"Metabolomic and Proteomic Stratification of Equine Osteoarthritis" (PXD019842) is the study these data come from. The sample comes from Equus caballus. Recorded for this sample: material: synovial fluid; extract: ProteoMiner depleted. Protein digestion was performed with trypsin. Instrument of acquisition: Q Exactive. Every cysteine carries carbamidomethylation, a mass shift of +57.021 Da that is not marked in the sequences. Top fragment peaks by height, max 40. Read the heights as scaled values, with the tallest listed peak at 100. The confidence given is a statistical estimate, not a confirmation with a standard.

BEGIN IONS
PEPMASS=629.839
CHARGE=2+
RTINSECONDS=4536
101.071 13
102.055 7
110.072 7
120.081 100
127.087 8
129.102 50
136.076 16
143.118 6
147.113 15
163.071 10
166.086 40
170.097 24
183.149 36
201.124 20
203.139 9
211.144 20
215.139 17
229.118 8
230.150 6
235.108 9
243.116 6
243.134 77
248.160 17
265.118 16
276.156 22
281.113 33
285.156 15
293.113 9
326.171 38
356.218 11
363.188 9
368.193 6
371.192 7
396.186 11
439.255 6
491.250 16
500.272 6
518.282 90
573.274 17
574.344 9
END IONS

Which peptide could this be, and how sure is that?
LEQGVQLPLDF
Probability: 0.99

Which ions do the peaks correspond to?
m/z 101.07: Q immonium
m/z 102.06: E immonium
m/z 120.08: F immonium
m/z 166.09: y1
m/z 215.14: a2
m/z 243.13: b2
m/z 281.11: y2
m/z 285.16: internal QGV
m/z 326.17: internal PLD
m/z 371.19: b3
m/z 439.26: internal LPLD
m/z 491.25: y4

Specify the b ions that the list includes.
b2 and b3.

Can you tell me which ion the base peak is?
m/z 120.081 is F immonium: the immonium ion of phenylalanine.